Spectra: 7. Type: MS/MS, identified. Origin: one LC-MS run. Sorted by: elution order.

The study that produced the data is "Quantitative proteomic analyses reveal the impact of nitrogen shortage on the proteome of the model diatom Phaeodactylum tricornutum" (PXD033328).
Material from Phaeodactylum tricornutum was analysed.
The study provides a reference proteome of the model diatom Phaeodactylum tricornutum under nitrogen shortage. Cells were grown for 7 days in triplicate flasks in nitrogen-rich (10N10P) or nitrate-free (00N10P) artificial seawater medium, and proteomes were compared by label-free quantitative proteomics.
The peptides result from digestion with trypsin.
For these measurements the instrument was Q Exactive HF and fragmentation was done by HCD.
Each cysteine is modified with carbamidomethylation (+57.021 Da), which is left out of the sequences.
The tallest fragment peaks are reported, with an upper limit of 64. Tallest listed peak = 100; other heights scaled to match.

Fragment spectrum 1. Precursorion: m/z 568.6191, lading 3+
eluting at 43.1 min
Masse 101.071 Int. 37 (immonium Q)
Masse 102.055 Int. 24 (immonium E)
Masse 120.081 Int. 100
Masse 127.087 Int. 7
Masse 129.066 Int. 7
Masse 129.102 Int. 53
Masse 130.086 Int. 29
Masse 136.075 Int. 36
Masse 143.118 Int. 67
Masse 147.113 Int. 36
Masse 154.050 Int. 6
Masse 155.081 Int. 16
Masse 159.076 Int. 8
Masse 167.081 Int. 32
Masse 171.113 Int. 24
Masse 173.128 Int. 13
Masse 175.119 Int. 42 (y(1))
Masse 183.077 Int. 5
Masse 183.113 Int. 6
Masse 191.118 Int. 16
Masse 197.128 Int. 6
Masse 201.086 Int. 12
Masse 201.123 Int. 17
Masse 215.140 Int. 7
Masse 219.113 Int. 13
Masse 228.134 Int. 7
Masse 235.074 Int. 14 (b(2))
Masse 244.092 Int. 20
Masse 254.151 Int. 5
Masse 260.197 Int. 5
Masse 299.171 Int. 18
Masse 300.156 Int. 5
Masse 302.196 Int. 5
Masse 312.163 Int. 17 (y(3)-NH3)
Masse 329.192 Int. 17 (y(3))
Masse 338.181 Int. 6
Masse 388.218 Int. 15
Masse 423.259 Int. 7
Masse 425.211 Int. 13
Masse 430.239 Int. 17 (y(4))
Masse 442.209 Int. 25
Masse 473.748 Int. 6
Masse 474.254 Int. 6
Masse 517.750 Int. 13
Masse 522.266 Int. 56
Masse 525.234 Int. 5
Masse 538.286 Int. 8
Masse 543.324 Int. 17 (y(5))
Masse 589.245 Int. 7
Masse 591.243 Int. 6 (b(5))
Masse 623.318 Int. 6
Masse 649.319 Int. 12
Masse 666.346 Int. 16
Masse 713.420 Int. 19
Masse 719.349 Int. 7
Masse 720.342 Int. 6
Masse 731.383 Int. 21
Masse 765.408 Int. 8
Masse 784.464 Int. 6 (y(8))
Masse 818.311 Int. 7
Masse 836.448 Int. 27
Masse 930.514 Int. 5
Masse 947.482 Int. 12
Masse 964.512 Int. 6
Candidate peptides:
#1 SM[+15.9949]IDQAEQAGLITPGR with an M+1 precursor [probable]
Modified residues: oxidation on M2
Calculated monoisotopic mass: 1701.8356 Da
Bond coverage: 7 of 15

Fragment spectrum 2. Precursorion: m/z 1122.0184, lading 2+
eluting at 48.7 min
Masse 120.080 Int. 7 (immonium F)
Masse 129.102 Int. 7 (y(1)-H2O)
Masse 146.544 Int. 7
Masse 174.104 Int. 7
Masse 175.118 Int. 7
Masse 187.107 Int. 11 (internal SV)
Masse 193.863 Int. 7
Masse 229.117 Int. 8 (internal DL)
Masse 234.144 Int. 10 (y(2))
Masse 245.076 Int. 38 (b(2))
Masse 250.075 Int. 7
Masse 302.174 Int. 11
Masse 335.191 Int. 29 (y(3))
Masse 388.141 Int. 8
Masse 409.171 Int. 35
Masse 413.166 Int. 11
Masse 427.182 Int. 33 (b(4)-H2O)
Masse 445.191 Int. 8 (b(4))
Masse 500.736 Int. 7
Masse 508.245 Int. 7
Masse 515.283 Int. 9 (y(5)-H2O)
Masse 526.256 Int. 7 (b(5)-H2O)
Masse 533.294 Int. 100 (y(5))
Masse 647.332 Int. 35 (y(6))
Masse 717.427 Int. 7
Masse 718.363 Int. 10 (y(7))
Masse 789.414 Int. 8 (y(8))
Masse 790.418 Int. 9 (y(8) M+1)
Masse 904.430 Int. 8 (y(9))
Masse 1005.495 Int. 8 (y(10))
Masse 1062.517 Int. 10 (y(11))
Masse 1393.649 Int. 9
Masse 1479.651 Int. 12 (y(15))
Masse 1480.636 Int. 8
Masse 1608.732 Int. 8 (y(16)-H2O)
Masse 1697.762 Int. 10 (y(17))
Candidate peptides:
#1 EDLSVAFSSENGTDAANPTTSK with an M+2 precursor [confident]
Modified residues: none
Calculated monoisotopic mass: 2240.0081 Da
Bond coverage: 13 of 21

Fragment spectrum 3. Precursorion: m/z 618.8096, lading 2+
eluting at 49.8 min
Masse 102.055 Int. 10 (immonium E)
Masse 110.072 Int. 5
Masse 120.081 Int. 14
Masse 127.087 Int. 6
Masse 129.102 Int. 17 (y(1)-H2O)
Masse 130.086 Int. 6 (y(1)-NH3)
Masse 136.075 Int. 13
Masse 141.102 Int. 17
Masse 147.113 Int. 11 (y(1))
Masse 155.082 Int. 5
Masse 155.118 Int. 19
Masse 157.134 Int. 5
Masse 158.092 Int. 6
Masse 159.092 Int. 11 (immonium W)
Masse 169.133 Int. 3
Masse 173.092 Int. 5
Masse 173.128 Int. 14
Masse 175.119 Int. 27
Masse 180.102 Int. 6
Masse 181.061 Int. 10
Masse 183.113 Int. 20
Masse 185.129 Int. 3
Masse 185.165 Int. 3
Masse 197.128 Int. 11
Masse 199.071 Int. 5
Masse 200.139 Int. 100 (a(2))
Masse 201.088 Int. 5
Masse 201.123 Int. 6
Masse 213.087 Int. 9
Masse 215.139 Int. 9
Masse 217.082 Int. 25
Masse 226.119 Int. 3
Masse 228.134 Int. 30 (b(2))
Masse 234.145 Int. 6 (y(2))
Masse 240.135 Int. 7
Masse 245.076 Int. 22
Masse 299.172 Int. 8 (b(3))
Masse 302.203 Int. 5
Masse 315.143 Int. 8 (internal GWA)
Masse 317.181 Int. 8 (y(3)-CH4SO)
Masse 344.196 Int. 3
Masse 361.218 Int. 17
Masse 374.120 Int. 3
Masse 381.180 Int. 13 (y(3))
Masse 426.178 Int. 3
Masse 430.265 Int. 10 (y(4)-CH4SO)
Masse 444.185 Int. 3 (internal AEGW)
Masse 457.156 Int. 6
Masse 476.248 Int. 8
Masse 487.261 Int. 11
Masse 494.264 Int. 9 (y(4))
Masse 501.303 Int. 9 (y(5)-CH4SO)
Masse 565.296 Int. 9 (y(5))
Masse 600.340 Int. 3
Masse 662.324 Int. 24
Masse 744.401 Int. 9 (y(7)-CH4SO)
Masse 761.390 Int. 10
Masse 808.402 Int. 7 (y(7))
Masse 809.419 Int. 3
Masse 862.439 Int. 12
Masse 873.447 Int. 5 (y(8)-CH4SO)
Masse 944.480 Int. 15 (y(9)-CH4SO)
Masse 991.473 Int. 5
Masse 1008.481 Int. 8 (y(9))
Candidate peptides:
#1 NIAEGWALM[+15.9949]SK with an M+1 precursor [confident]
Modified residues: oxidation on M9
Calculated monoisotopic mass: 1234.6016 Da
Bond coverage: 8 of 10

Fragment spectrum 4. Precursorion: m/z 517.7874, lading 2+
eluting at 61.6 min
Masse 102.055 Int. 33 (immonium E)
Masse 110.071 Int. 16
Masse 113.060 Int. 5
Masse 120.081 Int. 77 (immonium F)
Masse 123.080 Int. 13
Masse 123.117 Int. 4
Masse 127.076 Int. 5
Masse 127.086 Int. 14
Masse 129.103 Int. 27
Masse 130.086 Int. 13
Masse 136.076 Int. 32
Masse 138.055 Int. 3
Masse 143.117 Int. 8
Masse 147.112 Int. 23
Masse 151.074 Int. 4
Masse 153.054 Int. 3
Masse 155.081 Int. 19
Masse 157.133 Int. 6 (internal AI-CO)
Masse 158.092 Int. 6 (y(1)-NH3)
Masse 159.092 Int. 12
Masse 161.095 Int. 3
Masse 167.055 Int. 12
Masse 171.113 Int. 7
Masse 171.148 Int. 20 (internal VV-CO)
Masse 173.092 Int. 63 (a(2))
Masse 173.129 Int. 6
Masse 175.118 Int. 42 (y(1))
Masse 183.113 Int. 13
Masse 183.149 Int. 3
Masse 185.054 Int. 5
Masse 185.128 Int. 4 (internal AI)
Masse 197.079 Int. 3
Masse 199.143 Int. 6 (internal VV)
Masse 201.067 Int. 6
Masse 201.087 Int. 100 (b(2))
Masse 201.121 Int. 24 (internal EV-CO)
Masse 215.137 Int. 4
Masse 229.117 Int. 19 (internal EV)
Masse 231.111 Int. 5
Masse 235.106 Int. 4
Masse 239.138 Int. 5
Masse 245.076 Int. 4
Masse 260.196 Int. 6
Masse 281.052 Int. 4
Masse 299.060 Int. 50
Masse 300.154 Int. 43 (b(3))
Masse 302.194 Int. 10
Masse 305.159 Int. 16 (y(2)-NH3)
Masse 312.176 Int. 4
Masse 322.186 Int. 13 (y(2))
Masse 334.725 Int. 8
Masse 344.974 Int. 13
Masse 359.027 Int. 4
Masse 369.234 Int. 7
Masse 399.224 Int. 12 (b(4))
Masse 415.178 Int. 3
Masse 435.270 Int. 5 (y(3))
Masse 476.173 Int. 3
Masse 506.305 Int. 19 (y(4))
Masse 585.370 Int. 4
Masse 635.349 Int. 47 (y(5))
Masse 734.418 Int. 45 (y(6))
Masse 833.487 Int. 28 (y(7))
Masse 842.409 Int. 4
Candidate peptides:
#1 AEVVEAIFR with an M+1 precursor [confident]
Modified residues: none
Calculated monoisotopic mass: 1032.5604 Da
Bond coverage: 7 of 8

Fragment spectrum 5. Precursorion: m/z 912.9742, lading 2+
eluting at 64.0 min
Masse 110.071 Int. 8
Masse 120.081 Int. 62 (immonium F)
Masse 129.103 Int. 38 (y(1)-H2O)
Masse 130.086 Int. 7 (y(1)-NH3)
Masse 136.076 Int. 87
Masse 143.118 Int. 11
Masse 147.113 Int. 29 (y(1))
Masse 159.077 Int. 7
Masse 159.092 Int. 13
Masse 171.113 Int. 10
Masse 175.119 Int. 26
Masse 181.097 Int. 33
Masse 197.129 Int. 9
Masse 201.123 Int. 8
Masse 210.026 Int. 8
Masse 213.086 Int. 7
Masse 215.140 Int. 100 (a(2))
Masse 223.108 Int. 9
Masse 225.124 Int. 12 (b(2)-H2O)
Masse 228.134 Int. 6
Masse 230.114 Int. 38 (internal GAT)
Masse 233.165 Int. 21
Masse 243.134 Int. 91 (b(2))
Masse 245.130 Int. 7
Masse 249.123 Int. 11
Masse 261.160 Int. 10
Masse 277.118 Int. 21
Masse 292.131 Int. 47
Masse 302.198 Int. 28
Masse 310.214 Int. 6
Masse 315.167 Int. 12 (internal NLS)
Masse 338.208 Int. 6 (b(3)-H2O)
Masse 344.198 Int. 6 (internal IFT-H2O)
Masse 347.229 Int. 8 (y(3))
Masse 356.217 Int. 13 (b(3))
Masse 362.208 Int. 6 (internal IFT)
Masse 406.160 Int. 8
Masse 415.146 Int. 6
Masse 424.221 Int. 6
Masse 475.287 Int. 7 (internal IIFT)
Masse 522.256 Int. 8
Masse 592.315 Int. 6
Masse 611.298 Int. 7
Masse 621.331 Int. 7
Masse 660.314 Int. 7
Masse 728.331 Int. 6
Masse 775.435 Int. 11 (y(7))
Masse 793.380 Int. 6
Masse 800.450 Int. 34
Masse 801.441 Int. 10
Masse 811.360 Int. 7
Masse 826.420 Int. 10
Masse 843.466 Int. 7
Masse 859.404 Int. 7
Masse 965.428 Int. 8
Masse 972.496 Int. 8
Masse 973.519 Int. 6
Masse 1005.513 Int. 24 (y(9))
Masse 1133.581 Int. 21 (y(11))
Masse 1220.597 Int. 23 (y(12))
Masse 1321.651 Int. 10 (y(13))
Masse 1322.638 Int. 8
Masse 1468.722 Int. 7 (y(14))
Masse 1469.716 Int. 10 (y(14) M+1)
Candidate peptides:
#1 EIIFTSGATESNNLSIK with an M+1 precursor [confident]
Modified residues: none
Calculated monoisotopic mass: 1822.9313 Da
Bond coverage: 9 of 16

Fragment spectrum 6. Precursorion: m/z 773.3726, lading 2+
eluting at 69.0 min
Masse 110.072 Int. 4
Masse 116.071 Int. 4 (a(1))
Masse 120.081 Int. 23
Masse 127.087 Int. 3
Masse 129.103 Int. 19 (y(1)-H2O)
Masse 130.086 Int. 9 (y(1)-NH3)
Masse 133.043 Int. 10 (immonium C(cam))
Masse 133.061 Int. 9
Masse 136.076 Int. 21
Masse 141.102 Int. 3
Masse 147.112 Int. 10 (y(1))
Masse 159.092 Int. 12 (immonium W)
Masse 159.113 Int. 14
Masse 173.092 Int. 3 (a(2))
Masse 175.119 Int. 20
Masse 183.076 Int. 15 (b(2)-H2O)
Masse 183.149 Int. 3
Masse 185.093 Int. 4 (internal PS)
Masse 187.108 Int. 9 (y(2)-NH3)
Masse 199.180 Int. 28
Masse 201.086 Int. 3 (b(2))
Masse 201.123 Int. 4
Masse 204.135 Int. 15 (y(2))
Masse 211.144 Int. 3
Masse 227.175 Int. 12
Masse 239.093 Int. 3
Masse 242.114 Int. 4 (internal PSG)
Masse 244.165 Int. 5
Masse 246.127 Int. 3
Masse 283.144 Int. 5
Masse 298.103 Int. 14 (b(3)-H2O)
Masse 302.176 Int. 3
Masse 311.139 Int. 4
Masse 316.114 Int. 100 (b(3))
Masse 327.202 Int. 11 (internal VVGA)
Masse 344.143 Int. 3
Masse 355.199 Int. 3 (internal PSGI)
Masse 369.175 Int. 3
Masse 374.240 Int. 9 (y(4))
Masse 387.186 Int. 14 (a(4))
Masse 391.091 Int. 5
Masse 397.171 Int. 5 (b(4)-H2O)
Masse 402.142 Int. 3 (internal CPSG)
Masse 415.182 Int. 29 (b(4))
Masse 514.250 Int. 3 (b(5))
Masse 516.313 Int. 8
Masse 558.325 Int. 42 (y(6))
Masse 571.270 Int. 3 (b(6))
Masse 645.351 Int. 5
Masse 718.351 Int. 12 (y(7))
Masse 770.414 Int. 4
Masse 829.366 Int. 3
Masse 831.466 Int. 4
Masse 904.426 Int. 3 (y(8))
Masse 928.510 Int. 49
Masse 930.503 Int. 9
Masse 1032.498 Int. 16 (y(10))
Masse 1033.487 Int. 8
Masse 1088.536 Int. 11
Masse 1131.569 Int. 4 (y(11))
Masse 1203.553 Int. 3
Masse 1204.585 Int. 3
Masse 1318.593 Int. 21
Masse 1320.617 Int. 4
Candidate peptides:
#1 [+42.0106]-TGDVVGAWCPSGIGK [probable]
Modified residues: acetylation on the N-terminus
Calculated monoisotopic mass: 1544.7293 Da
Bond coverage: 11 of 14

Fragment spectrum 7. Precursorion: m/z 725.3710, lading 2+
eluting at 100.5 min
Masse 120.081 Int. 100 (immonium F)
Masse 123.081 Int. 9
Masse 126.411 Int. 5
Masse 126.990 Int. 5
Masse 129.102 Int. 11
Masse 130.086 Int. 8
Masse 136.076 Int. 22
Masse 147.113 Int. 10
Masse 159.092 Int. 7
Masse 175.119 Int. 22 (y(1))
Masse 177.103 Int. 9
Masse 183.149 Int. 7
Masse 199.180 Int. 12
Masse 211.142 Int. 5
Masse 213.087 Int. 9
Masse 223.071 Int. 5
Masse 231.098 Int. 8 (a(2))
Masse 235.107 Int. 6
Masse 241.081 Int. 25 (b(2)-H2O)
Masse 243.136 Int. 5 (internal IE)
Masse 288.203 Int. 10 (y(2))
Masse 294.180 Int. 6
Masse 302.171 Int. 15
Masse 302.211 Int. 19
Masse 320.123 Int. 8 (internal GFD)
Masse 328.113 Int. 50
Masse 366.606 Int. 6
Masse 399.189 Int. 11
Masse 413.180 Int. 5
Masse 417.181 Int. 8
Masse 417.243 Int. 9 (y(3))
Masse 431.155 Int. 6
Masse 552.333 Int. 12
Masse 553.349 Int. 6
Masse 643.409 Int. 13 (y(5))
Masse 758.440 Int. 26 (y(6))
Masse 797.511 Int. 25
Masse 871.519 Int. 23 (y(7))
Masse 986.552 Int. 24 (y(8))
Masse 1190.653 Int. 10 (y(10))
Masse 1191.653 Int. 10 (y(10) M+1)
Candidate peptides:
#1 EEGFDIDLIELR with an M+1 precursor [confident]
Modified residues: none
Calculated monoisotopic mass: 1447.7195 Da
Bond coverage: 8 of 11